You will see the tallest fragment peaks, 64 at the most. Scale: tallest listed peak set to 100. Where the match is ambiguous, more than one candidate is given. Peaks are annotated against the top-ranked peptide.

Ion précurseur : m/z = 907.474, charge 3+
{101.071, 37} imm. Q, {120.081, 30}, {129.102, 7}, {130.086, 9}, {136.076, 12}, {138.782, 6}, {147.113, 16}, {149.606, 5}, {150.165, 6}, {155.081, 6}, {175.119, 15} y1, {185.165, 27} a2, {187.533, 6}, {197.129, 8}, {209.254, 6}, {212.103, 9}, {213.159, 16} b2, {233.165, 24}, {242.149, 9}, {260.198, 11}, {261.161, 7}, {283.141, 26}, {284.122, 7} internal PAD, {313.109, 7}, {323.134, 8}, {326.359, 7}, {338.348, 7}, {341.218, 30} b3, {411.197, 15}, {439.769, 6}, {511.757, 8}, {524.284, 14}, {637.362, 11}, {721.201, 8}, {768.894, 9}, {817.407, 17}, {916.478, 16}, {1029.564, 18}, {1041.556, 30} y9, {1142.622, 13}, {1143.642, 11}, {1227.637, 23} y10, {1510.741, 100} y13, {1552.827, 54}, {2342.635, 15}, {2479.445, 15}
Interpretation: VLQISDNNGVAVPADWPENGLIKDR (confidence 90%)
Mods: none | Elemental formula: C119H190N34O39 | Theoretical neutral mass: 2719.3929 Da | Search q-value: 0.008 | Source protein: Peroxiredoxin (TPE_2589, S6A545) | Protein positions: 176-200 | Precursor neutral mass: 2719.400 Da | Order not fixed by the main ion series: V1-L2, I4-V12, P13-D15, P17-D24

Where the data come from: Recorded for this sample: organism: Treponema pedis; material: cell pellet. Digestion of the proteins employed trypsin. Spectrometer: Q Exactive.